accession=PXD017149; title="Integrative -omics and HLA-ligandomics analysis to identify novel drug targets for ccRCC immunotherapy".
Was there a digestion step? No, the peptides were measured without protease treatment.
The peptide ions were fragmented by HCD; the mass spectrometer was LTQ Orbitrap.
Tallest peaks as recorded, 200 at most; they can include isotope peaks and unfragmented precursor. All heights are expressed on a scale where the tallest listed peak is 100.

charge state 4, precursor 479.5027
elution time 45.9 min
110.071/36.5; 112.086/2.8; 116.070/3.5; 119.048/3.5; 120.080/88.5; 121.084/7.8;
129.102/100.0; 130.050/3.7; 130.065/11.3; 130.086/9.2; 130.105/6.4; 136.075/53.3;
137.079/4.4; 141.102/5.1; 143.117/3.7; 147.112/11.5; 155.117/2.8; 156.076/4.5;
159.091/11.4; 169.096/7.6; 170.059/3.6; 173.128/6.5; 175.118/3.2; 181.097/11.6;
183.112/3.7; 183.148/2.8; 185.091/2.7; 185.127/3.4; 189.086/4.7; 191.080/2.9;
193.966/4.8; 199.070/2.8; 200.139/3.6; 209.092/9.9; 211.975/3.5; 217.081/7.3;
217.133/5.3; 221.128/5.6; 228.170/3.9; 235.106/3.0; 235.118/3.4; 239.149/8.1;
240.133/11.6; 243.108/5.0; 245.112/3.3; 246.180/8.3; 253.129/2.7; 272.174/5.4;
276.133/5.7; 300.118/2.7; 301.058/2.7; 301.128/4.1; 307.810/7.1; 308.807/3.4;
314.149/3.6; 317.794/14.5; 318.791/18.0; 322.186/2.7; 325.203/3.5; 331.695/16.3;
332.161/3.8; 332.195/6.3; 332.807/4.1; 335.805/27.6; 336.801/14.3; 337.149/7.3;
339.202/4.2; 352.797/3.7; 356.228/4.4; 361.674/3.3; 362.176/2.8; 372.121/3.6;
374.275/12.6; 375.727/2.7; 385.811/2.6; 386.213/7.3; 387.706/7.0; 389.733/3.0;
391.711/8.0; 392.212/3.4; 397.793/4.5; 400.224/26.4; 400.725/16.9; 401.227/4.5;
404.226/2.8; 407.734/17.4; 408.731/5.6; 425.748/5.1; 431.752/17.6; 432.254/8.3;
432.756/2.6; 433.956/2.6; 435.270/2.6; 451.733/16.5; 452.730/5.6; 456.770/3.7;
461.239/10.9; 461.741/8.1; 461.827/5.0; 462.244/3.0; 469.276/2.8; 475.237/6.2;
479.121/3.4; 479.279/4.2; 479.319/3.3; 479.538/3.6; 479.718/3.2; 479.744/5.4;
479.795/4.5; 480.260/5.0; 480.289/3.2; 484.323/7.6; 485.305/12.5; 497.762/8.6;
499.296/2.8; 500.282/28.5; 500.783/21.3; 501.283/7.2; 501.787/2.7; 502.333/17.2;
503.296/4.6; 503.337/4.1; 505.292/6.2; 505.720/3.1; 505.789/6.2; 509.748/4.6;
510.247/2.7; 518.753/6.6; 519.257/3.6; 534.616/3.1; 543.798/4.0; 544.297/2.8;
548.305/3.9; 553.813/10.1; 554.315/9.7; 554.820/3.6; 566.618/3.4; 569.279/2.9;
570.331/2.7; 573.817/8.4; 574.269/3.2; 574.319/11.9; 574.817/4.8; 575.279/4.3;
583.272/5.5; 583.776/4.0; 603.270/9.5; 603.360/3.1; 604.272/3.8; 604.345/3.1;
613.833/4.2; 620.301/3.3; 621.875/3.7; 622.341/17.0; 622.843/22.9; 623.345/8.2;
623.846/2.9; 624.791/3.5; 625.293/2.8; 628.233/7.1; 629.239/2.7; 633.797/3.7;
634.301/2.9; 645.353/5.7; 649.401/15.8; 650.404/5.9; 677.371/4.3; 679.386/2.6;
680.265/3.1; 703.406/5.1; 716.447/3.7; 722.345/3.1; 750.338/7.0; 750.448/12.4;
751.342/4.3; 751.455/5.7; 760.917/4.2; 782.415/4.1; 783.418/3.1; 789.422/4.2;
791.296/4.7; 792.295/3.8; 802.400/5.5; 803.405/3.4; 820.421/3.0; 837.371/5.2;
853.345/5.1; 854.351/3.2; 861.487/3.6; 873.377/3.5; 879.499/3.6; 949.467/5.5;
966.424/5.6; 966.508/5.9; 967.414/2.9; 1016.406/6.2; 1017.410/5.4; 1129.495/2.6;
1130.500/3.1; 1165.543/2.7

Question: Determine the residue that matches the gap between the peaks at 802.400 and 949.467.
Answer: For a gap of 147.067, the match is phenylalanine (F), with residue mass 147.068.

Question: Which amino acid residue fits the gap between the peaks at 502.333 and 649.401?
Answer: The gap amounts to 147.068; the matching residue is phenylalanine (F) at residue mass 147.068.

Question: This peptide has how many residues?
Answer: Number of residues: 15.

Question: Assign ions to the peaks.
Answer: 112.086: immonium R-NH3; 120.080: immonium F; 121.084: immonium F 13C; 129.102: y1-H2O; 130.086: y1-NH3; 147.112: y1; 159.091: immonium W; 183.112: b2-NH3; 200.139: b2; 228.170: y2-H2O; 246.180: y2; 314.149: b3-NH3; 325.203: y5++; 356.228: int. QKV; 374.275: y3; 375.727: y6++; 404.226: int. FQK; 461.741: y14++++; 475.237: b7++; 484.323: y4-H2O; 485.305: y4-NH3; 502.333: y4; 503.296: int. FQKV; 503.337: y4 13C; 509.748: b8-H2O++; 510.247: b8-H2O++ 13C; 518.753: b8++; 519.257: b8++ 13C; 574.269: b9-H2O++; 583.272: b9++; 583.776: b9++ 13C; 603.270: int. MREW; 604.272: int. MREW 13C; 624.791: b10-H2O++; 625.293: b10-H2O++ 13C; 633.797: b10++; 634.301: b10++ 13C; 649.401: y5; 650.404: y5 13C; 750.448: y6; 751.455: y6 13C; 802.400: b6; 803.405: b6 13C; 861.487: y7-H2O; 949.467: b7; 1165.543: b9

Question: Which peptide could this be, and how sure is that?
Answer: AKMREWFSETFQKVK
Conf.: 99%